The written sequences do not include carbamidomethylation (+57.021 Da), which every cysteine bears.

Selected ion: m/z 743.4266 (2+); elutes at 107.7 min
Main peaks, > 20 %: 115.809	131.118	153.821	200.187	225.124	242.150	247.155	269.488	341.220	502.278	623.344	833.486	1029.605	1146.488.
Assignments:
  341.220 y3
  623.344 y6
  833.486 y8
  1029.605 y10
  242.150 b2
  225.124 b2-NH3
Suggested sequence: LQSQPVPLPGQPPK
Match confidence: high
Modifications: none | Calculated monoisotopic mass: 1484.8351 Da | Explained intensity: 54% | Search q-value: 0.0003

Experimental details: The sample originates from Physcomitrium patens. Conditions of this sample: material: protonema; treatment: high light; time: 1 h; mixed genotypes: wild type background (plastid roGFP2 sensor line) and gr1 knockout. The protease here was trypsin. The instrument in this experiment was Q Exactive; ions were fragmented by HCD.